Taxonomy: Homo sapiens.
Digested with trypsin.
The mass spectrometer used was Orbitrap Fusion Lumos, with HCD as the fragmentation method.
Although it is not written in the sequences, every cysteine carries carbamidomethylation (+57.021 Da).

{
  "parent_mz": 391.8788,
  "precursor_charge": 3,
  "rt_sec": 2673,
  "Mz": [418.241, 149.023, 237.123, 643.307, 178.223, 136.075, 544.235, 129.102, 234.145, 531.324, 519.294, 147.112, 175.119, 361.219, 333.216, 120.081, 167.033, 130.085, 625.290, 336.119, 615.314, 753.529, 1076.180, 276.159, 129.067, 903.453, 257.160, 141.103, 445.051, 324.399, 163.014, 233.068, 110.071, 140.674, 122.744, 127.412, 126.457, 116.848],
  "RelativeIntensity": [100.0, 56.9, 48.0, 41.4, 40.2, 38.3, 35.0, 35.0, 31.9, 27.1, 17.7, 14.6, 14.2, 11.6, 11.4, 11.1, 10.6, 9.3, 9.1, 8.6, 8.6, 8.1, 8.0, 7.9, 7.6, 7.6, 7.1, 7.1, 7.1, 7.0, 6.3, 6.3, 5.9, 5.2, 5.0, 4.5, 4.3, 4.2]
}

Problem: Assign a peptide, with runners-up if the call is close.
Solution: K[GG]GEDVLGSVR (99%)

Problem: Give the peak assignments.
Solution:
| m/z | ion |
|---|---|
| 418.241 | y4 |
| 643.307 | b5 |
| 544.235 | b4 |
| 531.324 | y5 |
| 175.119 | y1 |
| 361.219 | y3 |
| 625.290 | b5-H2O |
| 257.160 | y2-NH3 |